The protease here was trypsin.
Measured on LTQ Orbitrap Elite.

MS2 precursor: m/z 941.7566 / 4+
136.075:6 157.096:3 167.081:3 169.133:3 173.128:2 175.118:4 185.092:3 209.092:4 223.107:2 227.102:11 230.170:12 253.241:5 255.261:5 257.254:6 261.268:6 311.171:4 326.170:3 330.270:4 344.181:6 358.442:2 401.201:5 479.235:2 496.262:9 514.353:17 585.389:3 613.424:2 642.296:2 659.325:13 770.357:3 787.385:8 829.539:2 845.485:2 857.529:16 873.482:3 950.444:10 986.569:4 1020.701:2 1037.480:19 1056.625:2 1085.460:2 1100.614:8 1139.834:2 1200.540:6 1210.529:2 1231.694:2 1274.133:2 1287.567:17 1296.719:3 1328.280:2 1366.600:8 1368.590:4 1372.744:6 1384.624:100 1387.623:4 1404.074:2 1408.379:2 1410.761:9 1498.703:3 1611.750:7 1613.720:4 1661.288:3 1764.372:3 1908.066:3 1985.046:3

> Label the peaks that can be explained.
175.118 → y(1)
496.262 → y(4)
659.325 → y(5)
787.385 → y(6)
950.444 → y(7)
1037.480 → y(8)
1200.540 → y(9)
1287.567 → y(10)
1384.624 → y(11)
1611.750 → y(13)
344.181 → b(3)
401.201 → b(4)
857.529 → b(6)
1372.744 → b(11)
479.235 → y(4)-NH3
642.296 → y(5)-NH3
770.357 → y(6)-NH3
1366.600 → y(11)-H2O
227.102 → b(2)-H2O
326.170 → b(3)-H2O
157.096 → int. VG
167.081 → int. PS-H2O
185.092 → int. PS
311.171 → int. NPV
514.353 → int. GVK[TMT6plex]
585.389 → int. K[TMT6plex]IN
613.424 → int. VGVK[TMT6plex]
873.482 → int. PTTTDK[TMT6plex]
136.075 → Y immonium
230.170 → cleaved tag

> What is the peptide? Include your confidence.
[Acetyl]-TTVGVK[TMT6plex]PTTTDK[TMT6plex]INPVNIPSYSYQYPSHR, 0.99

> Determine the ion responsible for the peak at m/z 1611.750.
Ion: y(13). m/z: 1611.750. Corresponds to the last 13 residues (NIPSYSYQYPSHR), charge 1+.